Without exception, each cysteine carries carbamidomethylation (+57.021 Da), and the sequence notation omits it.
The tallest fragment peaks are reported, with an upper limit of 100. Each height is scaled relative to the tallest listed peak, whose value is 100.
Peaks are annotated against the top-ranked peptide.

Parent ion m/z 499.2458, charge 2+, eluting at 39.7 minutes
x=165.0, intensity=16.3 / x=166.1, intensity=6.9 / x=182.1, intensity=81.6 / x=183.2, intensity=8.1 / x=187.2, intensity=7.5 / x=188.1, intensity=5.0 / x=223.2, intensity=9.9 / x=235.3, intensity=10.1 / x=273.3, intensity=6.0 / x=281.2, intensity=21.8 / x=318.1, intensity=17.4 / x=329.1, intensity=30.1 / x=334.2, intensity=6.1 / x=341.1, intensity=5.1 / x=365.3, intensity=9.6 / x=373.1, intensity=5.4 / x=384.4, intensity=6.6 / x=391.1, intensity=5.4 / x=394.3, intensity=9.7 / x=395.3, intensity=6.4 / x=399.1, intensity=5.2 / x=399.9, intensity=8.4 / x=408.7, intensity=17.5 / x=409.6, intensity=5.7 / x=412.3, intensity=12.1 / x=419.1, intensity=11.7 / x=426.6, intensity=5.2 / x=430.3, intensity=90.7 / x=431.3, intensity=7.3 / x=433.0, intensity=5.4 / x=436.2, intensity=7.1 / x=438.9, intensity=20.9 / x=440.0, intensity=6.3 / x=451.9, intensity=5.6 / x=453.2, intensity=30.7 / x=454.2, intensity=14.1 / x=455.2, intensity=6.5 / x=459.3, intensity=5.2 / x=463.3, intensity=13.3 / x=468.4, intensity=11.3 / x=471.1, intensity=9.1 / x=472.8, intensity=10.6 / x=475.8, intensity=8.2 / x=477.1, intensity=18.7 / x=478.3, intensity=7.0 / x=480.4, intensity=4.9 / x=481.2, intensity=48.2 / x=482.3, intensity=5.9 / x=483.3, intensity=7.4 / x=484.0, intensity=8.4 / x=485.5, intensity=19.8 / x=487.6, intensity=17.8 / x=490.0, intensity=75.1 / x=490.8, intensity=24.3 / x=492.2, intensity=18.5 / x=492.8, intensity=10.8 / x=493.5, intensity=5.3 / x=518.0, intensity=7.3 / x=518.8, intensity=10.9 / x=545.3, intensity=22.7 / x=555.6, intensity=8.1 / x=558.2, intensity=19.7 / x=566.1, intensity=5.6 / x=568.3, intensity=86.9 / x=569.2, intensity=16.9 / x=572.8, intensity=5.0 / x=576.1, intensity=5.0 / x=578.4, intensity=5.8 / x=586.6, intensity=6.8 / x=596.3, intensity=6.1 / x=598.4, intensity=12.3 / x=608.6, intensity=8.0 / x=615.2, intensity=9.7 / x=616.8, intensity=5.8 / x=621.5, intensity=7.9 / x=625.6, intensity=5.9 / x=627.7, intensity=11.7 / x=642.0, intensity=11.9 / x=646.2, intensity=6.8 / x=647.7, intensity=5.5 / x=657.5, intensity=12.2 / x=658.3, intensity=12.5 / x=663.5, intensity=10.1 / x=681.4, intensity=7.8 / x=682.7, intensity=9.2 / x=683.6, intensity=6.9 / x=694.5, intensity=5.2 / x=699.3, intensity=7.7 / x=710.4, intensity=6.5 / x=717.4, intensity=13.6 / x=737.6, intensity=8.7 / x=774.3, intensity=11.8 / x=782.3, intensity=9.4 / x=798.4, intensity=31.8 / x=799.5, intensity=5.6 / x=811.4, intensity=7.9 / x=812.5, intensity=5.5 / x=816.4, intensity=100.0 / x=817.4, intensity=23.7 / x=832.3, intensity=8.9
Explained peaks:
m/z 182.1: y1
m/z 281.2: y2
m/z 453.2: y4
m/z 568.3: y5
m/z 710.4: y7
m/z 811.4: y8
m/z 187.2: b2
m/z 430.3: b5
m/z 545.3: b6
m/z 646.2: b7
m/z 717.4: b8
m/z 816.4: b9
m/z 334.2: y3-H2O
m/z 341.1: b4-H2O
m/z 412.3: b5-H2O
m/z 699.3: b8-H2O
m/z 798.4: b9-H2O
m/z 490.0: p-H2O^2
m/z 431.3: b5 13C
m/z 569.2: y5 13C
m/z 799.5: b9-H2O 13C
m/z 817.4: b9 13C
Suggested sequence: SVTAADTAVY, probability 99%
Modified residues: none
Elemental formula: C43H68N10O17
Calculated mass: 996.4764 Da
Precursor mass error: +0.7 ppm
Matched intensity: 46%
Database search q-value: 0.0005
Measured neutral mass: 996.477 Da
Cleavage: one end was not made by the enzyme
Stretches of unproven order: S1-V2

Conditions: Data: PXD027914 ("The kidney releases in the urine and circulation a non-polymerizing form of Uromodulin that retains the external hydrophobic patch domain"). The origin of the sample is Homo sapiens. The sample: method: Orbitrap Fusion Lumos, chymotrypsin digest, CID. Proteolysis: chymotrypsin. Acquired with CID fragmentation. Fragment tolerance: 0.5 m/z.